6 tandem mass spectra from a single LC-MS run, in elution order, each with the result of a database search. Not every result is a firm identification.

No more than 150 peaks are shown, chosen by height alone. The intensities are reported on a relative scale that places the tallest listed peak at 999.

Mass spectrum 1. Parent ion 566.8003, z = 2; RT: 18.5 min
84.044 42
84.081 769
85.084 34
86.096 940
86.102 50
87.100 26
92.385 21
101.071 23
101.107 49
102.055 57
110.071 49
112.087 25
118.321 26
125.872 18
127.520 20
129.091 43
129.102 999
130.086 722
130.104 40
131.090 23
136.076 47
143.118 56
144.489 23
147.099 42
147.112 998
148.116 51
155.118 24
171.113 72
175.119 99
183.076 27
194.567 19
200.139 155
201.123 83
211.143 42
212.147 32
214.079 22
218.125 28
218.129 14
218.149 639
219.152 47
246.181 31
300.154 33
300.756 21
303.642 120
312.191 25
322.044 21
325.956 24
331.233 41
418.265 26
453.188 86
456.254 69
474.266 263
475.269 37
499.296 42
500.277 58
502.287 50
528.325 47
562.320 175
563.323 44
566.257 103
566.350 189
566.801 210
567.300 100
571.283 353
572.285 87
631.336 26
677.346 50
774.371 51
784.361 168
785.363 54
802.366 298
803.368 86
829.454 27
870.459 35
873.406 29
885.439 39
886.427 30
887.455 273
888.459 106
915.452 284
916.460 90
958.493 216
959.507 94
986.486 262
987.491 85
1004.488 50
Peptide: LGERN(+0.98)GSSLAK
Match confidence: firm, 99%
Alternatives: none found
Fragment annotation:
mz,ion
84.044,immonium E-H2O
84.081,immonium K-NH3
85.084,immonium K-NH3 M+1
86.096,immonium L/I
87.100,immonium L/I M+1
101.107,immonium K
102.055,immonium E
112.087,immonium R-NH3
129.102,y1-H2O
130.086,y1-NH3
130.104,y1-H2O M+1
131.090,y1-NH3 M+1
143.118,a2
147.112,y1
148.116,y1 M+1
171.113,b2
200.139,y2-H2O
201.123,y2-NH3
218.149,y2
219.152,y2 M+1
300.154,b3
331.233,y3
418.265,y4
456.254,b4
562.320,y6
563.323,y6 M+1
566.801,p^2
567.300,p^2 M+1
571.283,b5
572.285,b5 M+1
677.346,y7
774.371,a8
784.361,b8-H2O
785.363,b8-H2O M+1
802.366,b8
803.368,b8 M+1
887.455,a9
888.459,a9 M+1
915.452,b9
916.460,b9 M+1
958.493,a10
986.486,b10
987.491,b10 M+1

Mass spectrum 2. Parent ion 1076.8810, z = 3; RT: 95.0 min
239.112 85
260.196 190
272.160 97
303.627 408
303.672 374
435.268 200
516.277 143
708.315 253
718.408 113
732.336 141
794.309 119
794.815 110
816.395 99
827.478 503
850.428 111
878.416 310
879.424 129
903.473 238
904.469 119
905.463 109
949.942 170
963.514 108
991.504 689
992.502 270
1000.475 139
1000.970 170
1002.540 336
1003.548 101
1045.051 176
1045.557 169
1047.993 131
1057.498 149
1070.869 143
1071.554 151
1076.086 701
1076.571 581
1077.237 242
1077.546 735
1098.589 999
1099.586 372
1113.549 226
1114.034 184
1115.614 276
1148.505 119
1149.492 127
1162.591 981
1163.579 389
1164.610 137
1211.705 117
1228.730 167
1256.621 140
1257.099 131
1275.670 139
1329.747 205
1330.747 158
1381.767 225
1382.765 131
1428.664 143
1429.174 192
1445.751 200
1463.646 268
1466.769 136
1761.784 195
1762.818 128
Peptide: TAVIDHHN(-17.03)YDISDLGQHTLIVADTENLLK
Match confidence: speculative, 20%
Alternatives: TAVIDHHNYDISDLGQ(-17.03)HTLIVADTENLLK [speculative, 10%]
Same sequence; the site is what is uncertain.
Fragment annotation under the best match:
mz,ion
260.196,y2
272.160,b3
903.473,y8
904.469,y8 M+1
1002.540,y9
1003.548,y9 M+1
1057.498,b19^2
1070.869,p-H2O^3
1098.589,y10-NH3
1099.586,y10-NH3 M+1
1114.034,b20^2
1115.614,y10
1149.492,b10
1163.579,b21^2
1211.705,y11-NH3
1228.730,y11
1256.621,b23^2
1329.747,y12
1330.747,y12 M+1
1428.664,b26^2
1429.174,b26^2 M+1
1762.818,b16

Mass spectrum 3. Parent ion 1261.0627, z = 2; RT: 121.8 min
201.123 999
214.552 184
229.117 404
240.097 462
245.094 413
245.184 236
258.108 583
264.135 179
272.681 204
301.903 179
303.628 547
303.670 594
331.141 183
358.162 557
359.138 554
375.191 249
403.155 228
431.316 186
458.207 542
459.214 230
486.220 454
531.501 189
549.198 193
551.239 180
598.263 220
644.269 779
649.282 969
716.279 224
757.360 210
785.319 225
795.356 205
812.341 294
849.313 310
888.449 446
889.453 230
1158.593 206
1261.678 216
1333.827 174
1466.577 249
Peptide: DIEQYYSTQIDEM(+15.99)PMN(+0.98)IADII isolated at M+2
Match confidence: tentative, 55%
Alternatives: DIEQYYSTQ(+0.98)IDEM(+15.99)PMNIADII isolated at M+2 [speculative, 10%]
Fragment annotation under the best match:
mz,ion
201.123,a2
229.117,b2
245.184,y2
358.162,b3
486.220,b4
649.282,b5
812.341,b6

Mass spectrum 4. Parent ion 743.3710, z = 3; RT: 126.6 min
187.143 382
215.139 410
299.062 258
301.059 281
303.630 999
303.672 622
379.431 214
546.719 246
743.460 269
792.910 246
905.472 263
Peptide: TLMMEQRSQM(+15.99)LKQMQLSK isolated at M+1
Match confidence: speculative, 15%
Alternatives: TLMM(+15.99)EQRSQMLKQMQLSK isolated at M+1 [speculative, 15%]; TLMMEQRSQMLKQM(+15.99)QLSK isolated at M+1 [speculative, 15%]; TLM(+15.99)MEQRSQMLKQMQLSK isolated at M+1 [speculative, 10%]
Same sequence; the site is what is uncertain.
Fragment annotation under the best match:
mz,ion
187.143,a2
215.139,b2
303.672,y5^2

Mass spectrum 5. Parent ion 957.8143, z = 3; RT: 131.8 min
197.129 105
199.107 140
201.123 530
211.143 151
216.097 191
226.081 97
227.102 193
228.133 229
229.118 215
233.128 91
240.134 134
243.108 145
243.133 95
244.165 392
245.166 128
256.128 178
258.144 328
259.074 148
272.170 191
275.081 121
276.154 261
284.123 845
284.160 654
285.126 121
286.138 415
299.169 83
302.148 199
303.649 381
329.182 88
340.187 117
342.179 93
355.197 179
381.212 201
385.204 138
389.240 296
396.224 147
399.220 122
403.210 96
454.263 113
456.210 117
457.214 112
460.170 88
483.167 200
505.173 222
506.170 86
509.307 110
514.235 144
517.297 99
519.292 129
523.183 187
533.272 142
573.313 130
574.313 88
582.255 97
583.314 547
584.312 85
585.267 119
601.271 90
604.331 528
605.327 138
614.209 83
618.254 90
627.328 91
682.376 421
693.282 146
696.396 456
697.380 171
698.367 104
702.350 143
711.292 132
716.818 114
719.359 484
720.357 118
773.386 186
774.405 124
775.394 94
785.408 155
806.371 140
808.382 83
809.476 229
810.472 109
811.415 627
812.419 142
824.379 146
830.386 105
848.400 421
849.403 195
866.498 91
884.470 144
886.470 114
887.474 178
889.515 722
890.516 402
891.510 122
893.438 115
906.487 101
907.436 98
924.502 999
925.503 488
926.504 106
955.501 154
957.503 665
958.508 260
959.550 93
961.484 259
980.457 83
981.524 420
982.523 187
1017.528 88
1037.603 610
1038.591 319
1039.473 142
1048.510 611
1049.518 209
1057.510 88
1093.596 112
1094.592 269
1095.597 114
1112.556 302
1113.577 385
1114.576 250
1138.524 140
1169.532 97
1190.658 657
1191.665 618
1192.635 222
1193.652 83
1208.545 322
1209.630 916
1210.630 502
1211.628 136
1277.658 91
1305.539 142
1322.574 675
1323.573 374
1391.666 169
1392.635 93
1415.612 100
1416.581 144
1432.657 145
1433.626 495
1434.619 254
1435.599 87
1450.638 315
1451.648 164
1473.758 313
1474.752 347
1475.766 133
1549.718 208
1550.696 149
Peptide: DLPK(+58.01)AVELLGDIVQNC(+57.02)SLEDSQIEK
Match confidence: fair, 65%
Alternatives: none found
Fragment annotation:
mz,ion
201.123,a2
211.143,int. LP
216.097,int. SQ
228.133,int. VQ
229.118,b2
243.108,int. QN
243.133,int. EL
258.144,y2-H2O
275.081,int. NC(+57.02)
276.154,y2
284.160,int. PK(+58.01)
286.138,int. LGD
329.182,int. SQI
342.179,int. VQN
355.197,int. PK(+58.01)A
389.240,y3
454.263,int. PK(+58.01)AV
460.170,int. EDSQ
517.297,y4
519.292,b9^2
583.314,b5
584.312,b5 M+1
604.331,y5
605.327,b11^2
682.376,b6
696.396,int. PK(+58.01)AVEL
716.818,y12-H2O^2
719.359,y6
720.357,y6 M+1
811.415,b7
812.419,b7 M+1
830.386,y7-H2O
848.400,y7
849.403,y7 M+1
906.487,b8-H2O
924.502,b8
925.503,b8 M+1
926.504,b8 M+2
961.484,y8
1037.603,b9
1048.510,y9
1049.518,y9 M+1
1094.592,b10
1095.597,b10 M+1
1208.545,y10
1209.630,b11
1210.630,b11 M+1
1211.628,b11 M+2
1305.539,y11-NH3
1322.574,y11
1323.573,y11 M+1
1432.657,y12-H2O
1433.626,y12-NH3
1434.619,y12-NH3 M+1
1450.638,y12
1451.648,y12 M+1
1549.718,y13

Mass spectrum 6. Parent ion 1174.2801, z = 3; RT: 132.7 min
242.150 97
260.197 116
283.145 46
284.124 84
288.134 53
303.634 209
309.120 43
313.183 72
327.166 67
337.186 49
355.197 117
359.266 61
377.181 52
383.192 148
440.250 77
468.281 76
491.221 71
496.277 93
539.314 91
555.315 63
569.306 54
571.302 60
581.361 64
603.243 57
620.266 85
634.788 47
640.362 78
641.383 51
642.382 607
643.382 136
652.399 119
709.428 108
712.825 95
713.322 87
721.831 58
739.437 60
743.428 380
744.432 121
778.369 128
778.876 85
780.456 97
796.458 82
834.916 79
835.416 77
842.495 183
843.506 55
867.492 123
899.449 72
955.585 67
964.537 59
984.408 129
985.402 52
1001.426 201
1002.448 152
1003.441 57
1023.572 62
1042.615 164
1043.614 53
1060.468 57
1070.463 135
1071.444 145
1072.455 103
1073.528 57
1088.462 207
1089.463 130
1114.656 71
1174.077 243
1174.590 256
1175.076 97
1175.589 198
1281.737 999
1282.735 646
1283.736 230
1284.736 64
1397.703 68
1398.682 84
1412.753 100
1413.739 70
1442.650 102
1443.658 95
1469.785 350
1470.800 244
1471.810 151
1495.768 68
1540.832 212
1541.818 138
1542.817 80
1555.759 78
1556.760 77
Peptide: ASFANED(-18.01)GQVSPGSLLLAGAIAGMPAASLVTPADVIK
Match confidence: speculative, 35%
Alternatives: none found
Fragment annotation:
mz,ion
242.150,int. LAG
260.197,y2
284.124,int. PAD
288.134,b3-H2O
313.183,y6-NH3^2
327.166,int. PAAS
355.197,int. PGSL
359.266,y3
377.181,b4
383.192,int. PADV
440.250,int. PAASL
468.281,int. PGSLL
491.221,b5
496.277,int. PADVI
539.314,int. PAASLV
581.361,int. PGSLLL
603.243,b6-NH3
620.266,b6
641.383,y13^2
642.382,y6
643.382,y6 M+1
743.428,y7
744.432,y7 M+1
842.495,y8
843.506,y8 M+1
955.585,y9
984.408,b10-NH3
1001.426,b10
1042.615,y10
1043.614,y10 M+1
1060.468,a11
1070.463,b11-H2O
1071.444,b11-NH3
1072.455,b11-NH3 M+1
1088.462,b11
1089.463,b11 M+1
1281.737,y13
1282.735,y13 M+1
1283.736,y13 M+2
1284.736,y13 M+3
1412.753,y14
1442.650,b15
1443.658,b15 M+1
1469.785,y15
1470.800,y15 M+1
1471.810,y15 M+2
1540.832,y16
1555.759,b16
1556.760,b16 M+1

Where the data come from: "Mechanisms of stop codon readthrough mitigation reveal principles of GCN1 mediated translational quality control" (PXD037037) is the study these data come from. The study's record names Caenorhabditis elegans and Homo sapiens. Digest: trypsin. Note that the data were acquired on Q Exactive HF with HCD fragmentation.